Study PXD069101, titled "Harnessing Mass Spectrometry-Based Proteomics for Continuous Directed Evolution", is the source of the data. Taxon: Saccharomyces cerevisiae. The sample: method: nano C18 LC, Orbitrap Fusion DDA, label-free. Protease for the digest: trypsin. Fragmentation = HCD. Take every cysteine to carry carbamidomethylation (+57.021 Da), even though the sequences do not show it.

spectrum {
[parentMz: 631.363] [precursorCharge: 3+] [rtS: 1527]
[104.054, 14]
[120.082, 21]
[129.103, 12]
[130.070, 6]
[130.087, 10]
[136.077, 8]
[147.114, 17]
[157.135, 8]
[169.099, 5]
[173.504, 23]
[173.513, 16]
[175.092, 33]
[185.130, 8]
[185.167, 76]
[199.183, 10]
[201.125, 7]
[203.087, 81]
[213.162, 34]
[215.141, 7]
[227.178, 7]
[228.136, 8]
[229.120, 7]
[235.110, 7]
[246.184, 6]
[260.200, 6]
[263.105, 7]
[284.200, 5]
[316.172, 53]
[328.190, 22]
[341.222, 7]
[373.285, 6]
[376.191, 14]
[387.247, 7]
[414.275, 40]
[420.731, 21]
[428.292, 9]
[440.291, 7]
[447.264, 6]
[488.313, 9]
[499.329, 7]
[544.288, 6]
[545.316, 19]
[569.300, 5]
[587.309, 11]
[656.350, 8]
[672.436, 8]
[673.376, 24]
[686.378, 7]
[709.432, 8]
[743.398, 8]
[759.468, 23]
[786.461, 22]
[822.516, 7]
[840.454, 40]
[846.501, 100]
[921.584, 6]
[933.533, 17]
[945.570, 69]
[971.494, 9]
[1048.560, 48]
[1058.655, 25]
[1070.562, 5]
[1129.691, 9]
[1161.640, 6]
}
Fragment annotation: 104.05 = immonium M, 129.10 = y1-H2O+, 130.09 = y1-NH3+, 147.11 = y1+, 199.18 = a2+, 227.18 = b2+, 260.20 = y2+, 341.22 = b3+, 420.73 = y8++, 428.29 = y4+, 440.29 = b4+, 499.33 = y5+, 709.43 = b7+, 743.40 = y7+, 822.52 = b8+, 840.45 = y8+, 921.58 = b9+, 971.49 = y9+, 1070.56 = y10+
Possible sequences:
1. LLNVPATIVMPEDAPALK, 99%
Modifications: none
Formula: C86H146N20O25S
Monoisotopic mass: 1891.0489 Da
Cleavages seen: 12 of 17
Protein match: L-threo-3-hydroxyaspartate ammonia-lyase (SRY1, P36007)
Location: 91-108
Species: Saccharomyces cerevisiae
Residues the ladder does not order: P5-T7, E12-D13, P15-A16